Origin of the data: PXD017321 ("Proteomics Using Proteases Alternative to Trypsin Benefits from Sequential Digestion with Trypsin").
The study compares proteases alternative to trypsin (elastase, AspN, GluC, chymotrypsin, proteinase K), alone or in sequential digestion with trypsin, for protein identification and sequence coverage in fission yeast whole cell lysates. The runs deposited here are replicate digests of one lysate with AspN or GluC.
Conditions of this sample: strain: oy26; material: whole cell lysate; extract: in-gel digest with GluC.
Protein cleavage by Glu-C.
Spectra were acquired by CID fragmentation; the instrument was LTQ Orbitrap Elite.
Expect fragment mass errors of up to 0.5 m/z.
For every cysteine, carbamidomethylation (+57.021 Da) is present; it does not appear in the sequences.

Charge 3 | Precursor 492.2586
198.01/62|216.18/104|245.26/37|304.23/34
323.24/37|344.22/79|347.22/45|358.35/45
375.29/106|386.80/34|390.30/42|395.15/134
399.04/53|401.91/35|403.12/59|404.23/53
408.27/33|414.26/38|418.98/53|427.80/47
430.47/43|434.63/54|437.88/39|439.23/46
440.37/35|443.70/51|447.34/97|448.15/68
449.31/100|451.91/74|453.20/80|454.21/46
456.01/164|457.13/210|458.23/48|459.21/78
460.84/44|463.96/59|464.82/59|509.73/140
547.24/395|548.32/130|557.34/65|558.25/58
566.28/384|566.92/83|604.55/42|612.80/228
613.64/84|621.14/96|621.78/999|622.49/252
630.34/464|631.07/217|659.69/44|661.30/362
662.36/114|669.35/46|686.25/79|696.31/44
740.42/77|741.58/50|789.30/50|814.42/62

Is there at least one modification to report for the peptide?
No modifications to list.

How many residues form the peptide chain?
It contains 13 residues.

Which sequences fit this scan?
SKQLNDKNATARE - confident

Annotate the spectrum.
- b2, 216.18
- y2, 304.23
- b3, 344.22
- y3, 375.29
- y7^2, 395.15
- b4-18, 439.23
- y8^2, 453.20
- b8-18^2, 456.01
- b4, 457.13
- y9^2, 509.73
- y5, 547.24
- y5 13C, 548.32
- y10^2, 566.28
- y11^2, 630.34
- y6, 661.30
- y6 13C, 662.36
- b6, 686.25
- y7, 789.30
- b7, 814.42

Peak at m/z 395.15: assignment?
The peak at m/z 395.15 belongs to y7^2, i.e. the last 7 residues (KNATARE), charge 2+.

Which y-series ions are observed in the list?
y2, y3, y5, y6, y7, y8, y9, y10 and y11.